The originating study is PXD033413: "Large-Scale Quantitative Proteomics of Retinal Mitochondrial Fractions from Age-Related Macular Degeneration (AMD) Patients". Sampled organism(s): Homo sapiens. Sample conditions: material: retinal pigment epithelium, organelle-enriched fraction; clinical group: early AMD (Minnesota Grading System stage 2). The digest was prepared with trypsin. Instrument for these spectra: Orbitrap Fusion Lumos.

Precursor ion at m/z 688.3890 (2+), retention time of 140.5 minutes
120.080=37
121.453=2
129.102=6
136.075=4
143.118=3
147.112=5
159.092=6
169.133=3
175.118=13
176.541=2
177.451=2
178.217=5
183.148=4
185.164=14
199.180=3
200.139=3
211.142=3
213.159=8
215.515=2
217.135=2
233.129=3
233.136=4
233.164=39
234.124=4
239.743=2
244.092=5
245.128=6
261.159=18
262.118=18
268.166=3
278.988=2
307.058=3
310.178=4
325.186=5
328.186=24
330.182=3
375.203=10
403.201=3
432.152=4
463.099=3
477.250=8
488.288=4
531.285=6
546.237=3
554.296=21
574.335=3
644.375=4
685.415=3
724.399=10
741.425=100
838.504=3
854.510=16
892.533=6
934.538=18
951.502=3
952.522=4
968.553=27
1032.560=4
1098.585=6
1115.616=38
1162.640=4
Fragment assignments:
  175.118 y1+ +R
  531.285 y4+ +NIE
  644.375 y5+ +L
  741.425 y6+ +P
  854.510 y7+ +L
  968.553 y8+ +N
  1115.616 y9+ +F
  261.159 b2+ +FL
  724.399 y6-NH3+
  1098.585 y9-NH3+
  233.164 a2+
  183.148 internal LP-CO
  211.142 internal LP
  234.124 internal FN-CO
  262.118 internal FN
  325.186 internal NLP
  375.203 internal LFN
  488.288 internal LFNL
  120.080 imm(F)
Rank 1: FLFNLPLNIER
Est. probability: 0.99
Modifications: none; Molecular formula: C66H102N16O16; Monoisotopic mass: 1374.7660 Da; Mass error: -1.8 ppm; Source protein: Exocyst complex component 2 (EXOC2, Q96KP1); Taxon: Homo sapiens; Precursor neutral mass: 1374.763 Da; Order taken from the database: F1-L2, N8-E10